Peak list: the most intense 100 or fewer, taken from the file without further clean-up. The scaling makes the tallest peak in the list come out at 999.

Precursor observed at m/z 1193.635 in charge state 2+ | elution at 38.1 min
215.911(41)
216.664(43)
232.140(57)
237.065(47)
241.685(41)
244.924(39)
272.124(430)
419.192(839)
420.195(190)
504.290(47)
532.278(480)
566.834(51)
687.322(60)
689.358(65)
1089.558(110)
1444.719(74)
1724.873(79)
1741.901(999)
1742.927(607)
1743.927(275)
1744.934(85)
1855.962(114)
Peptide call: [Carbamidomethyl]-VDFILPSLNQLEGTITNIEGR, 40% / other, 60%
Fragment ions: 232.140 y2, 689.358 y6, 1089.558 y10, 1444.719 y13, 1741.901 y16, 272.124 b2, 419.192 b3, 532.278 b4, 1724.873 y16-NH3, 420.195 b3 13C, 1742.927 y16 13C, 1743.927 y16 13C2, 1744.934 y16 13C3

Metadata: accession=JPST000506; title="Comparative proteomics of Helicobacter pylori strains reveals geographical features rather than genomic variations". Sample conditions: organism: Helicobacter pylori. Digest: trypsin.